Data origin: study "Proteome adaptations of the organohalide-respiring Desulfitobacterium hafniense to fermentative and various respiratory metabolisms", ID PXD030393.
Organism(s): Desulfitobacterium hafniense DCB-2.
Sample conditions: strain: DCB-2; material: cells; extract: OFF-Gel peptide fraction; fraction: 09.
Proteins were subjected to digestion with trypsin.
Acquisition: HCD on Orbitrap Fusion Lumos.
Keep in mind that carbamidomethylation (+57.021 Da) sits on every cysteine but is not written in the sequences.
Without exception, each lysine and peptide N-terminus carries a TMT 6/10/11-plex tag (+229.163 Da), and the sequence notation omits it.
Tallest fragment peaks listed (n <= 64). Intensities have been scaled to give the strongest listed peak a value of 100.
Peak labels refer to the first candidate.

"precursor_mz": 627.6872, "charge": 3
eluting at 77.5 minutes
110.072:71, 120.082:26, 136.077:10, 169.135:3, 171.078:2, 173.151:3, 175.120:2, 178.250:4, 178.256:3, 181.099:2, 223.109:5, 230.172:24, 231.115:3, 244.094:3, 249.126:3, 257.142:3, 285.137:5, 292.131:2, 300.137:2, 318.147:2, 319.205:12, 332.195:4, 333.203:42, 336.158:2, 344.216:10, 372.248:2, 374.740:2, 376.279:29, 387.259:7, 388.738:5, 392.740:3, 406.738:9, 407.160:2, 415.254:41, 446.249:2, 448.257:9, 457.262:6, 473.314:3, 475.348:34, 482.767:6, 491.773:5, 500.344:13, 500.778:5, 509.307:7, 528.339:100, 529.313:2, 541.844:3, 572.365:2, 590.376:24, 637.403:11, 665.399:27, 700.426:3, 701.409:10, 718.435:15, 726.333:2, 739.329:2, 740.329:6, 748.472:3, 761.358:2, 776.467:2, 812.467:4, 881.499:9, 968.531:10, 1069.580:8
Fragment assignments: 376.279 [y1], 475.348 [y2], 590.376 [y3], 718.435 [y4], 881.499 [y5], 968.531 [y6], 1069.580 [y7], 344.216 [b1], 415.254 [b2], 528.339 [b3], 665.399 [b4], 333.203 [b4^2], 812.467 [b5], 406.738 [b5^2], 457.262 [b6^2], 500.778 [b7^2], 572.365 [y3-H2O], 700.426 [y4-H2O], 701.409 [y4-NH3], 448.257 [b6-H2O^2], 491.773 [b7-H2O^2], 387.259 [a2], 500.344 [a3], 637.403 [a4], 231.115 [int(FT-H2O)], 244.094 [int(QD)], 249.126 [int(FT)], 257.142 [int(HF-CO)], 285.137 [int(HF)], 292.131 [int(YQ)], 318.147 [int(FTS-H2O)], 336.158 [int(FTS)], 407.160 [int(YQD)], 110.072 [immonium H], 120.082 [immonium F], 136.077 [immonium Y], 230.172 [tag ion]
Candidate sequences:
- NALHFTSYQDVK	99%
Mods: only the fixed ones
Share of listed intensity explained: 86%
Protein's organism: Desulfitobacterium hafniense
Termini: one end was not made by the enzyme
Residues the ladder does not order: none